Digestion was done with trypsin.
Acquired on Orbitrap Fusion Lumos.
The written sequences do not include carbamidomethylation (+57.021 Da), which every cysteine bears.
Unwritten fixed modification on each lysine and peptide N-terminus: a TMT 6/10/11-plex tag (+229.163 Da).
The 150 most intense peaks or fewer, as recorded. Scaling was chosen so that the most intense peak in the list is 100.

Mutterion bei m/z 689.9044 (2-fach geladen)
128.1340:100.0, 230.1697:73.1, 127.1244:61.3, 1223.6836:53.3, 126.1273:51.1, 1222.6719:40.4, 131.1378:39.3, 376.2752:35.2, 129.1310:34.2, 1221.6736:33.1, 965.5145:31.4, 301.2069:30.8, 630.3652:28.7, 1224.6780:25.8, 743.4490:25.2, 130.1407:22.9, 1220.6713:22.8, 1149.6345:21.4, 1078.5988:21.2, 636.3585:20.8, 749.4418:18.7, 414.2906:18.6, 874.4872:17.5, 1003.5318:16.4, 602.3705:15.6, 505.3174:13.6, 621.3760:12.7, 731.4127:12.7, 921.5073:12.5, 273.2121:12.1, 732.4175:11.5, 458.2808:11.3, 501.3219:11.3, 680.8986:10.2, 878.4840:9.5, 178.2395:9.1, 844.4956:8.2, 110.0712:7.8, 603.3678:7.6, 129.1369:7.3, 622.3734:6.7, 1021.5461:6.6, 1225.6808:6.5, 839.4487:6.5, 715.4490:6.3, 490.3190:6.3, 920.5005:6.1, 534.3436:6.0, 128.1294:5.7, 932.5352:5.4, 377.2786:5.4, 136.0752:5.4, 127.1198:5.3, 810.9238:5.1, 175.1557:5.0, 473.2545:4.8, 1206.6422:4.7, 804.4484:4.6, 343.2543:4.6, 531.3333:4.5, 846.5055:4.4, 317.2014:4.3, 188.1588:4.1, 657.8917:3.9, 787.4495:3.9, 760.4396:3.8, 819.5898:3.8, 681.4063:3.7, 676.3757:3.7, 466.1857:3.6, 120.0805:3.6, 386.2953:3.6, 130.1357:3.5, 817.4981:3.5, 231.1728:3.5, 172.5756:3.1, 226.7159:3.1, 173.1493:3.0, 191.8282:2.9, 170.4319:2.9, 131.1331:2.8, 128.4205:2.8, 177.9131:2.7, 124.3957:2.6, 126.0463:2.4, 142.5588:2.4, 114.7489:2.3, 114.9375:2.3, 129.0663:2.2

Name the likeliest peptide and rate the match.
ALSEIMEK
Assignment confidence: 99%

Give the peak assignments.
126.1273 (tag reporter), 127.1198 (tag reporter), 127.1244 (tag reporter), 128.1294 (tag reporter), 128.1340 (tag reporter), 129.1310 (tag reporter), 129.1369 (tag reporter), 130.1357 (tag reporter), 130.1407 (tag reporter), 131.1331 (tag reporter), 131.1378 (tag reporter), 230.1697 (cleaved tag), 231.1728 (cleaved tag 13C), 273.2121 (a1), 301.2069 (b1), 376.2752 (y1), 377.2786 (y1 13C), 386.2953 (a2), 414.2906 (b2), 501.3219 (b3), 505.3174 (y2), 602.3705 (a4), 630.3652 (b4), 636.3585 (y3), 680.8986 (precursor-H2O 2+), 681.4063 (precursor-H2O 2+ 13C), 715.4490 (a5), 743.4490 (b5), 749.4418 (y4), 874.4872 (b6), 878.4840 (y5), 965.5145 (y6), 1003.5318 (b7), 1078.5988 (y7)